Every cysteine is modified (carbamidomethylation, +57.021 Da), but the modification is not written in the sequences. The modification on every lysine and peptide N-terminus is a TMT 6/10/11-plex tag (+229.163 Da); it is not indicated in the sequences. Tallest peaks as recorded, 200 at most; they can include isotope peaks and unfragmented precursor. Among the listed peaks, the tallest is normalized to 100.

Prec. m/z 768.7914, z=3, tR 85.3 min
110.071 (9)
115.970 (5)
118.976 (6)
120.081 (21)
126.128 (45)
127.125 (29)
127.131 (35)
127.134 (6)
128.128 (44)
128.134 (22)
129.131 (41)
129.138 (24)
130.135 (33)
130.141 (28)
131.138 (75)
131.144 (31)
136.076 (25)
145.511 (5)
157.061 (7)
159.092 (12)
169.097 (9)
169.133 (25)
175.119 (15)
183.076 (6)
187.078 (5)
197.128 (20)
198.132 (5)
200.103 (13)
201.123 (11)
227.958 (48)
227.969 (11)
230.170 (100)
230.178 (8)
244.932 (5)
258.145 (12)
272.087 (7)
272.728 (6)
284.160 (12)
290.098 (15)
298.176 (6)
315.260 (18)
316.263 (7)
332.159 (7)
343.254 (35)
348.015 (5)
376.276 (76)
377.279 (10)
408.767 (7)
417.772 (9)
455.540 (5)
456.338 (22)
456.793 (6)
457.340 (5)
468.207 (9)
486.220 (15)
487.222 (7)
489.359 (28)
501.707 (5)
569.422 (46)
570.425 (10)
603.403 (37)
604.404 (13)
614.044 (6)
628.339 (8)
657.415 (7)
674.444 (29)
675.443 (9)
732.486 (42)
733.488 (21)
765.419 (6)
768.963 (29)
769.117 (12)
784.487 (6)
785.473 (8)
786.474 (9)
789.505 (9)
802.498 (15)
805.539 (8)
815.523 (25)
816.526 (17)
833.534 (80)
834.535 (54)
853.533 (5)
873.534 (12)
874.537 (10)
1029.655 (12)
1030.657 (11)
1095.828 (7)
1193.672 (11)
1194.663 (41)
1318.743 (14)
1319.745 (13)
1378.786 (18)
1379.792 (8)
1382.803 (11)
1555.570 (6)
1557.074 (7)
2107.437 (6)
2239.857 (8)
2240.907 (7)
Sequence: ILLYTPVSSDIAQANIK
P(correct): 0.99
Other contenders: none
Modified residues: only the fixed ones
Monoisotopic mass: 2303.3506 Da
Precursor mass error: +0.8 ppm
Explained intensity: 74%
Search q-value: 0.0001
Precursor neutral mass: 2303.352 Da
Order taken from the database: P6-V7, S8-D10
Identified fragments:
m/z 230.170: tag ion
m/z 833.534: b5
m/z 376.276: y1
m/z 131.138: tag reporter
m/z 834.535: b5 M+1
m/z 569.422: b3
m/z 126.128: tag reporter
m/z 128.128: tag reporter
m/z 732.486: b4
m/z 129.131: tag reporter
m/z 603.403: y3
m/z 127.131: tag reporter
m/z 343.254: b1
m/z 130.135: tag reporter
m/z 131.144: tag reporter
m/z 674.444: y4
m/z 127.125: tag reporter
m/z 130.141: tag reporter
m/z 489.359: y2
m/z 136.076: immonium Y
m/z 815.523: b5-H2O
m/z 169.133: int. PV-CO
m/z 129.138: tag reporter
m/z 128.134: tag reporter
m/z 456.338: b2
m/z 733.488: b4 M+1
m/z 197.128: int. PV
m/z 315.260: a1
m/z 816.526: b5-H2O M+1
m/z 486.220: int. PVSSD
m/z 290.098: int. SSD
m/z 802.498: y5
m/z 1318.743: b10
m/z 1319.745: b10 M+1
m/z 604.404: y3 M+1
m/z 200.103: int. AQ
m/z 1029.655: b7
m/z 284.160: int. PVS
m/z 873.534: y6
m/z 1030.657: b7 M+1
m/z 874.537: y6 M+1
m/z 570.425: b3 M+1
m/z 377.279: y1 M+1
m/z 675.443: y4 M+1
m/z 805.539: a5
m/z 785.473: y5-NH3
m/z 272.087: int. SSD-H2O
m/z 487.222: int. PVSSD M+1
m/z 657.415: y4-NH3
m/z 316.263: a1 M+1
m/z 127.134: tag reporter
m/z 298.176: int. TPV
m/z 457.340: b2 M+1
m/z 198.132: int. PV M+1

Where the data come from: The specimen is from Drosophila melanogaster. Sample details: material: embryos; time: 18-24 h after egg laying; extract: anti-HA immunoprecipitation; mixed conditions: BRWD3-HA IP and Oregon-R control IP, 3 replicates each. Digest: trypsin. Run on Orbitrap Fusion, fragmented with HCD.